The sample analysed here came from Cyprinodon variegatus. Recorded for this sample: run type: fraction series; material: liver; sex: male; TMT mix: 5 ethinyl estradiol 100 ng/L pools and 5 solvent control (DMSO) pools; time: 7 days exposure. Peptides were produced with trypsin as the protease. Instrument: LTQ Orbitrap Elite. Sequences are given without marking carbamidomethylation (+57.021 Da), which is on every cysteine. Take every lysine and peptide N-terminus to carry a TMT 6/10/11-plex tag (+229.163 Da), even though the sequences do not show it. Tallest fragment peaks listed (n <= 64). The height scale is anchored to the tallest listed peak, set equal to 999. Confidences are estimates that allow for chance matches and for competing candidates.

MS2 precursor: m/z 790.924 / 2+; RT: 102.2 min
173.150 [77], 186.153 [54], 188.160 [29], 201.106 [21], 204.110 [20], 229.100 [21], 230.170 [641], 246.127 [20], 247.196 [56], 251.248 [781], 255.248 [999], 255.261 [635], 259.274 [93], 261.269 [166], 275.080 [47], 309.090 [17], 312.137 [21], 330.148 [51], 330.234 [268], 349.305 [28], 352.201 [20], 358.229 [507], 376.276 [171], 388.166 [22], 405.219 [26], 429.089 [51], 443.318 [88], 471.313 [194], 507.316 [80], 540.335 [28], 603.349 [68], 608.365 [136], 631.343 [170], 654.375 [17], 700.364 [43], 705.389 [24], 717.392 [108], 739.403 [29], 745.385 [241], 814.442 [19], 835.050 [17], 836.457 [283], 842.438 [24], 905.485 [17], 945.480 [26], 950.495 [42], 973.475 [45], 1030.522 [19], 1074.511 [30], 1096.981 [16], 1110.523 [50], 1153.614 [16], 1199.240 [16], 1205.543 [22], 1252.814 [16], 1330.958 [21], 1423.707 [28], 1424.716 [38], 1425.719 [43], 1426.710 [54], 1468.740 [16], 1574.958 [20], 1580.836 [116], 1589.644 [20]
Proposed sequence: QICNPMTMK - near certain, 99%
PTMs: only the fixed ones
Calculated monoisotopic mass: 1579.8290 Da
Species: Cyprinodon variegatus
Measured neutral mass: 1579.833 Da
Fragment annotation: 230.17 (tag ion); 358.23 (b1); 836.46 (y5); 330.23 (a1); 745.39 (b4); 471.31 (b2); 376.28 (y1); 631.34 (b3); 608.37 (y3); 1580.84 (precursor); 717.39 (a4); 443.32 (a2); 507.32 (y2); 603.35 (a3); 330.15 (internal-PMT); 1110.52 (y7); 973.48 (b6); 950.50 (y6); 739.40 (y4); 945.48 (a6); 842.44 (b5); 388.17 (internal-ICN); 312.14 (internal-PMT-H2O); 814.44 (a5)